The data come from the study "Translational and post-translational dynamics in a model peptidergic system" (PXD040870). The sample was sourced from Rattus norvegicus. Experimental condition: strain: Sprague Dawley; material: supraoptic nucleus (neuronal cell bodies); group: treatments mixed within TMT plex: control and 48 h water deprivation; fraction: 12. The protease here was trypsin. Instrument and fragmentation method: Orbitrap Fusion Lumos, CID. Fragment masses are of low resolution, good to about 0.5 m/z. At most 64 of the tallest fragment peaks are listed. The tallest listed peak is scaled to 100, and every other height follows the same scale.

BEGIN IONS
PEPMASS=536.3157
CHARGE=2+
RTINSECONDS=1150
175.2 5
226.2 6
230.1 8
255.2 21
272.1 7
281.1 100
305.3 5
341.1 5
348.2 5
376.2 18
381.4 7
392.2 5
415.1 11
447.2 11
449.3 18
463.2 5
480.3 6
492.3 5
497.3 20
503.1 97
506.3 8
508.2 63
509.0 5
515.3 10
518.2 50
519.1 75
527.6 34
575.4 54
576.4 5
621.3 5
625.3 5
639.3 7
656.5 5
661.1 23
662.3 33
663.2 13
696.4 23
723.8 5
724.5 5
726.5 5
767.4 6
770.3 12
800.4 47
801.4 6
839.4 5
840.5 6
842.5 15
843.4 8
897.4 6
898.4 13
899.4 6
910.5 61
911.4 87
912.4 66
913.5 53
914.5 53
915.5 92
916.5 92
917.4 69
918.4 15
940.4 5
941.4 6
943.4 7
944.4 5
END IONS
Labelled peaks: 175.2 = y1 | 272.1 = y2 | 497.3 = y4 | 625.3 = y5 | 696.4 = y6 | 376.2 = b1 | 447.2 = b2 | 575.4 = b3 | 800.4 = b5 | 897.4 = b6 | 255.2 = y2-NH3 | 480.3 = y4-NH3 | 348.2 = a1 | 527.6 = parent-H2O²⁺ | 576.4 = b3 M+1 | 801.4 = b5 M+1
Peptide: (tmtpro)-AAQPQPR
Assignment confidence: high, 90%
Could also be: none close
Elemental formula: C40[13C]7H79N13[15N]2O13
Theoretical neutral mass: 1070.6157 Da
Precursor mass error: +1.0 ppm
Share of listed intensity explained: 18%
Bonds covered: 5 of 6
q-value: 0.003
Protein match: RNA binding motif protein 6 (Rbm6, A0A8I6A326)
Location: 928-934
Precursor neutral mass: 1070.617 Da
Order taken from the database: P4-Q5